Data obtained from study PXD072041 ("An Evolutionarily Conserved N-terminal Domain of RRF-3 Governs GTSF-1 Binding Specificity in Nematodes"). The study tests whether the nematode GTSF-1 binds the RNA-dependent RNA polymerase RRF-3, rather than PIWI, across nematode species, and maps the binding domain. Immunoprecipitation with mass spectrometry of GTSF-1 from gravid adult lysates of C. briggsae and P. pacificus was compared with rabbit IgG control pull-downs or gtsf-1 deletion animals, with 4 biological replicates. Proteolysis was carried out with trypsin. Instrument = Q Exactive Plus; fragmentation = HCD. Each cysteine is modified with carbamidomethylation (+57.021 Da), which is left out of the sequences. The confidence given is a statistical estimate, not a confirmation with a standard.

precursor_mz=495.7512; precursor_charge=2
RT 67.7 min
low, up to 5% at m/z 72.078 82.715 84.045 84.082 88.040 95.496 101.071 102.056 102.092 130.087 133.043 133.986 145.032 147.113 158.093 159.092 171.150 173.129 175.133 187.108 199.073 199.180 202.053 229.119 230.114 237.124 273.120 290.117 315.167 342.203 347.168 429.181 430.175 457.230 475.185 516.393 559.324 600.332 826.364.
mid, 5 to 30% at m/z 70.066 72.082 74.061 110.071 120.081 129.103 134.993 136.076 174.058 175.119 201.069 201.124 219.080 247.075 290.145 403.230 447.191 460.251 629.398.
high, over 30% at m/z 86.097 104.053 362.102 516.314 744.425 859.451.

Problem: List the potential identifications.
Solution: {"MDDILIDR": "firm, 99%"}

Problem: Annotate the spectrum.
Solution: {"86.097": "immonium L/I", "88.040": "immonium D", "104.053": "immonium M", "158.093": "y1-NH3", "175.119": "y1", "201.124": "int. DI-CO", "219.080": "a2", "229.119": "int. DI", "247.075": "b2", "273.120": "y2-NH3", "290.145": "y2", "342.203": "int. DIL", "362.102": "b3", "403.230": "y3", "447.191": "a4", "457.230": "int. DDIL", "475.185": "b4", "516.314": "y4", "629.398": "y5", "744.425": "y6", "859.451": "y7"}

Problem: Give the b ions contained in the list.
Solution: b2, b3 and b4.

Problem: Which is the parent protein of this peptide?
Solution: NADH dehydrogenase [ubiquinone] 1 alpha subcomplex subunit 10, mitochondrial (nuo-4, A8XPK6, Caenorhabditis briggsae), residues 106 to 113 (shared; other genes: 2).

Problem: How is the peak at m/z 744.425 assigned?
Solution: m/z: 744.425 | Ion: y6 | Description: the last 6 residues (DILIDR), charge 1+